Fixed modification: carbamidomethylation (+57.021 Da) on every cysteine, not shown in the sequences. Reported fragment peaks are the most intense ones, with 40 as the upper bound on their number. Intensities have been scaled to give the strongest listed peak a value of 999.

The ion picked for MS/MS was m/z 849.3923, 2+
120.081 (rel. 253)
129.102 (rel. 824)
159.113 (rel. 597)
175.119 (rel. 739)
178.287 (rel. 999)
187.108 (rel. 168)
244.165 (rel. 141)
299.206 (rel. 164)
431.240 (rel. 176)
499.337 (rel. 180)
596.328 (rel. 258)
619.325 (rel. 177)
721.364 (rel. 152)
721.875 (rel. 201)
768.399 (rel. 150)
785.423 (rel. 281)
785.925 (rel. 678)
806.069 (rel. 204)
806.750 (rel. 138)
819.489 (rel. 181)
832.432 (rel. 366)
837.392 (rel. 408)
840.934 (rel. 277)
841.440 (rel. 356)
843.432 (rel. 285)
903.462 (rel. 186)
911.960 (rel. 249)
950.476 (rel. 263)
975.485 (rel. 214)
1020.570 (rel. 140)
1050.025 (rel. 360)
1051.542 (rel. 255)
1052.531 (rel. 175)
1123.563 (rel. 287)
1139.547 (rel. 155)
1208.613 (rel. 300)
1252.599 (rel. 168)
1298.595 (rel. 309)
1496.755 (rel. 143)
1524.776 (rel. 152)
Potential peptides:
1. SVDGSNSTLSMSTHFK (0.90)
PTMs: none; Calculated monoisotopic mass: 1696.7726 Da; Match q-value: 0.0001; Protein match: Serine/threonine-protein kinase ATR (Atr, Q9JKK8); Location: 2223-2238; Protein's organism: Mus musculus; Measured neutral mass: 1696.770 Da; Stretches of unproven order: S1-V2, D3-S5, N6-T8, S10-M11, S12-T13, H14-K16
Fragment annotation:
- immonium F, 120.081
- y1-H2O, 129.102
- a2, 159.113
- b2, 187.108
- y3, 431.240
- y5, 619.325
- y7, 837.392
- y8, 950.476
- y11, 1252.599

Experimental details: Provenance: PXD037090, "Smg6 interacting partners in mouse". Sampled organism(s): Mus musculus. Conditions of this sample: material: chromatoid body from testis; genotype: control (Smg6 floxed, Ngn3-Cre negative); extract: DDX4 immunoprecipitation (chromatoid body isolation). The protease here was trypsin. Fragmentation: HCD; instrument: LTQ Orbitrap Elite.